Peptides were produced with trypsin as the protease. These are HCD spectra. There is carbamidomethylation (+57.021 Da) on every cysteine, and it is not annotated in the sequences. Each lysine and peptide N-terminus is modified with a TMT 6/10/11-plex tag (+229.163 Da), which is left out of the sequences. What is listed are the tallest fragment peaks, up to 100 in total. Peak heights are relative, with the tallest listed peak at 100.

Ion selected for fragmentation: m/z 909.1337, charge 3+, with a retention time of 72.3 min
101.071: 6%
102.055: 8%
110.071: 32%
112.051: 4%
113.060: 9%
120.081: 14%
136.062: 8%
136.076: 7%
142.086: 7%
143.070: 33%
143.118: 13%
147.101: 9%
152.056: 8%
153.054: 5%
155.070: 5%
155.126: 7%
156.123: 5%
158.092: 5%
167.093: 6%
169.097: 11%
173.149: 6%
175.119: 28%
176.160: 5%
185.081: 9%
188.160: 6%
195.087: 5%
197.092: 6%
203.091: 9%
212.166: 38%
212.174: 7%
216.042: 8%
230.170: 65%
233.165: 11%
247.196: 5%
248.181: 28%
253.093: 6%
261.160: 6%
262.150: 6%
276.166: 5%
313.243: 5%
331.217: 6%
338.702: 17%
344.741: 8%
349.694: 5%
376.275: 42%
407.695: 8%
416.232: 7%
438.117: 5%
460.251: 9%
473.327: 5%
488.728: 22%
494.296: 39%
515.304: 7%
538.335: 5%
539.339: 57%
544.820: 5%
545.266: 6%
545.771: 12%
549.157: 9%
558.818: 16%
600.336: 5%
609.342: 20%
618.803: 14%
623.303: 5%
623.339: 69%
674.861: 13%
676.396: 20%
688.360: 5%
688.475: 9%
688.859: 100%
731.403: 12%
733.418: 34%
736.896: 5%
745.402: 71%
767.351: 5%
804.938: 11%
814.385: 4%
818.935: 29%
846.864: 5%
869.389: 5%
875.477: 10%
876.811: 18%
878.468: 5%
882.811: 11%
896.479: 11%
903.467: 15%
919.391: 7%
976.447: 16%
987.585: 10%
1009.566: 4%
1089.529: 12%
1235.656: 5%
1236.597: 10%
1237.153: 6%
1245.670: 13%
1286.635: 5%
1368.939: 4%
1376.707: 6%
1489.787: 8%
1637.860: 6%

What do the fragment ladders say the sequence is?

Precursor neutral mass is 2724.379 Da (m/z 909.1337, charge state 3+).

Reading the y ions from the C-terminus, with water plus a proton (19.018) as the start:
y1 376.275: +357.257 = K(+229.16)
y2 539.339: +163.064 = Y
y3 676.396: +137.057 = H
y4 733.418: +57.022 = G
y5 976.447: +243.029 = Y(+79.97)
y6 1089.529: +113.082 = L/I
y7 1236.597: +147.068 = F
The whole peptide (MH+) lies 1488.79 above the last y ion, matching an unread stretch

Here is the b series, read from the N-terminus and starting from a proton (1.007):
b1 331.217: +330.210 = T with the terminal +229.16
b2 688.475: +357.258 = K(+229.16)
b 987.585: +299.110 = an unread stretch
b 1245.670: +258.085 = tentatively E + E
b 1376.707: +131.037 = M
b 1489.787: +113.080 = L/I

Partial sequence: TK[gap 299.110][gap 258.085]MLFLY[+79.9663]GHYK. L stands for leucine or isoleucine, which have the same mass.

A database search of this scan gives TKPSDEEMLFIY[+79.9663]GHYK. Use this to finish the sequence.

PSD accounts for the 299.110 gap (calc. 299.112).
EE accounts for the 258.085 gap (calc. 258.085).
Peptide mass: 2724.384 Da (calculated).

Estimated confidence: 99%
Identified fragments: 688.859 b8^2; 745.402 b9^2; 623.339 b7^2; 230.170 whole tag; 539.339 y2; 376.275 y1; 494.296 b5^2; 733.418 y4; 110.071 imm(H); 818.935 b10^2; 488.728 y5^2; 676.396 y3; 338.702 y3^2; 558.818 b6^2; 976.447 y5; 120.081 imm(F); 618.803 y7^2; 1245.670 b7; 1089.529 y6; 233.165 int LF-CO; 987.585 b5; 875.477 b11^2; 1236.597 y7; 688.475 b2; 344.741 b2^2; 102.055 imm(E); 216.042 imm(Y(ph)); 1489.787 b9; 136.076 imm(Y); 331.217 b1; 1376.707 b8; 545.266 y6^2; 261.160 int LF; 167.093 int GH-CO; 195.087 int GH; 438.117 int Y[+79.9663]GH